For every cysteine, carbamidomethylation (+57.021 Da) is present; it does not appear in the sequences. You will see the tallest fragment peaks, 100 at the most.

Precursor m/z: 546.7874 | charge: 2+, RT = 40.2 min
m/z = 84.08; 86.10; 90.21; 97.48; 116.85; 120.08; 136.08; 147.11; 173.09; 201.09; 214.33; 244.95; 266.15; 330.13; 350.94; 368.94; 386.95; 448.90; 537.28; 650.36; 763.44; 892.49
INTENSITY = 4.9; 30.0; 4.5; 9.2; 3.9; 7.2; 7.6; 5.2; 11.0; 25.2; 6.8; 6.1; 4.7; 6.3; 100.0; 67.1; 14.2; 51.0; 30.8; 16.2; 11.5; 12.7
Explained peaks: 537.28 [y4+]; 650.36 [y5+]; 763.44 [y6+]; 892.49 [y7+]; 201.09 [b2+]; 330.13 [b3+]; 173.09 [a2+]; 86.10 [immonium L/I]; 136.08 [immonium Y]
Putative IDs:
1) AEELLAQYR, probability 99%
PTMs: none; Theoretical neutral mass: 1091.5611 Da; Matched intensity: 35%; Cleavages seen: 4 of 8

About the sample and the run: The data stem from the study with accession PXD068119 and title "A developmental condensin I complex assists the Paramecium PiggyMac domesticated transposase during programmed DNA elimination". Source organism: Paramecium tetraurelia. Digestion of the proteins employed trypsin. Instrument used: timsTOF Pro 2.